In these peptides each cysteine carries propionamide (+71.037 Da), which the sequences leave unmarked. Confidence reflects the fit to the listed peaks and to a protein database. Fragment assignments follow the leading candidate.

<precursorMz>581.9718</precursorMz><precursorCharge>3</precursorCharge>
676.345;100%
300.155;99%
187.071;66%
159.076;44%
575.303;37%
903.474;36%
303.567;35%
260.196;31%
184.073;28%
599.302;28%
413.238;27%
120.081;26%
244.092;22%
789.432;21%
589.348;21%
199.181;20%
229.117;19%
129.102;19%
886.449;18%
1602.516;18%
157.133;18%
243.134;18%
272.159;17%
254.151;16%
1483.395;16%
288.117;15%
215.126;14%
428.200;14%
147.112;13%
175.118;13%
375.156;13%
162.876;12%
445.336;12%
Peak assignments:
mz,ion
147.112,y1 +K
260.196,y2 +L
575.303,y5 +ADE
676.345,y6 +T
789.432,y7 +L
903.474,y8 +N
187.071,b2 +DA
300.155,b3 +I
413.238,b4 +L
599.302,b6 +DA
129.102,y1-H2O
886.449,y8-NH3
159.076,a2
272.159,a3
229.117,int LD
243.134,int LE
244.092,int EN
288.117,int TAD
Best match: DAILDALENLTADELK
Match probability: 0.99
Modified residues: none
Elemental formula: C75H126N18O29
Theoretical neutral mass: 1742.8938 Da
Precursor mass error: -0.1 ppm
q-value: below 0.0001
From protein: Apoptosis-associated speck-like protein containing a CARD (PYCARD, Q8HXK9)
Location: 6-21
Protein's organism: Bos taurus
Order not shown by the fragments: D1-A2, D5-A6, L7-E8, A12-E14

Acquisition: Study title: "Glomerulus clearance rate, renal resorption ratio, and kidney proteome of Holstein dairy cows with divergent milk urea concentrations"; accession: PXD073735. This sample is of Bos taurus origin. Sample details: strain: German Holstein; material: kidney cortex and medulla; medium: total mixed ration, 15% crude protein. The protein sample was treated with trypsin for digestion. Spectra were acquired on Q Exactive HF.